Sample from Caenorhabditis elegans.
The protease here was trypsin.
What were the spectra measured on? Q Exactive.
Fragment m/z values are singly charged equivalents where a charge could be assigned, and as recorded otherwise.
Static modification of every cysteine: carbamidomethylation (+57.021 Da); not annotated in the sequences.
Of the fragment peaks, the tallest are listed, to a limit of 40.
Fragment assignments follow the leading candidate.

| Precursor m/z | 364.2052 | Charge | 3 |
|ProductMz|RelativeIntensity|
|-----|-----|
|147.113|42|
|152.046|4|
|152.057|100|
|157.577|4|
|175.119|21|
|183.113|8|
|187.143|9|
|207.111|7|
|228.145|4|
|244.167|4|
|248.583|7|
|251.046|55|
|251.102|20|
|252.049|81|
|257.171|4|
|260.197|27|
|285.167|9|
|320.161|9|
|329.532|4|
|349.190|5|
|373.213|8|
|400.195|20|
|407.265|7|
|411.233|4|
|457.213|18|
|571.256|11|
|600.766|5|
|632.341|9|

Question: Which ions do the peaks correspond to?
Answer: y1 at 147.113, b2 at 228.145, a3 at 257.171, y2 at 260.197, b3 at 285.167, b4 at 400.195, y3 at 407.265, b5 at 457.213, b6 at 571.256

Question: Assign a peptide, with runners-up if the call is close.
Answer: RAGN(deam)GNIFIK [confident]

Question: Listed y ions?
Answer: y1, y2 and y3.

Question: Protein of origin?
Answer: Polyadenylate-binding protein (pab-2, Q19579), residues 141 to 150.

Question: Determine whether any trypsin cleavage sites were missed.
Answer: Number missed: 1, directly after R1.